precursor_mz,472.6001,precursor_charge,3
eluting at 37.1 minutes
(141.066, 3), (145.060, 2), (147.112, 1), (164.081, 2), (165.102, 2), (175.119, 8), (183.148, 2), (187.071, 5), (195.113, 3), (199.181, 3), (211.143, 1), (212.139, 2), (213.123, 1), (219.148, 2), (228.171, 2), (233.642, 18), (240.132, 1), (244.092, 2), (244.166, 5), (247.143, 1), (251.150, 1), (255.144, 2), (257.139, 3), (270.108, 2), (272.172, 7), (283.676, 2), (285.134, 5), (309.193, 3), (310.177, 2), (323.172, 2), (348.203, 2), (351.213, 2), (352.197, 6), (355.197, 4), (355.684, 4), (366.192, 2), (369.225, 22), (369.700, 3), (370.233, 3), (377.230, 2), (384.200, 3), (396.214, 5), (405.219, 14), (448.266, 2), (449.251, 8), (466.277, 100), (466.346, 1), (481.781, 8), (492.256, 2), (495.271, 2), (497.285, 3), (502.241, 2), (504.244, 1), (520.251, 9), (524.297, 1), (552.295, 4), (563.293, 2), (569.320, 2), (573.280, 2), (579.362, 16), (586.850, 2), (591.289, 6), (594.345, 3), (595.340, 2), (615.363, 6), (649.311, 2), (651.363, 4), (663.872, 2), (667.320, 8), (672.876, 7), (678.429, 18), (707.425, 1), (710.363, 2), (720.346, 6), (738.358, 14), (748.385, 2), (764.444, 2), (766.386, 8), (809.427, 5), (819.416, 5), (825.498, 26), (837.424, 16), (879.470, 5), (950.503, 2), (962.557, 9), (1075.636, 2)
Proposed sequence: AN[Deamidated]GPLHFVIPPPR
Confidence: 0.99
Runners-up: nothing close
Monoisotopic mass: 1414.7721 Da
Precursor error: +4.5 ppm
Share of listed intensity explained: 74%
Observed mass: 1414.778 Da
Stretches of unproven order: none
Assigned peaks: y1 (175.119) | y2 (272.172) | y3 (369.225) | y4 (466.277) | y4++ (233.642) | y5 (579.362) | y6 (678.429) | y7 (825.498) | y8 (962.557) | y8++ (481.781) | y9 (1075.636) | y10++ (586.850) | y11++ (615.363) | y12++ (672.876) | b2 (187.071) | b3 (244.092) | b6 (591.289) | b7 (738.358) | b8 (837.424) | b9 (950.503) | y2-NH3 (255.144) | y3-H2O (351.213) | y3-NH3 (352.197) | y4-H2O (448.266) | y4-NH3 (449.251) | b6-H2O (573.280) | b7-H2O (720.346) | b8-H2O (819.416) | a6 (563.293) | a7 (710.363) | a8 (809.427) | internal PL-CO (183.148) | internal PP (195.113) | internal PL (211.143) | internal FV-CO (219.148) | internal FV (247.143) | internal LH (251.150) | internal HF-CO (257.139) | internal N[Deamidated]GP (270.108) | internal HF (285.134) | internal PLH (348.203) | internal HFV (384.200) | internal PLHF (495.271) | internal LHFV (497.285) | internal PLHFVI (707.425)

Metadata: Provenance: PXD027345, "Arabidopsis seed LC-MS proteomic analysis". Sample from Arabidopsis thaliana. Enzyme used for proteolysis: trypsin. Which instrument and fragmentation? Q Exactive HF and HCD.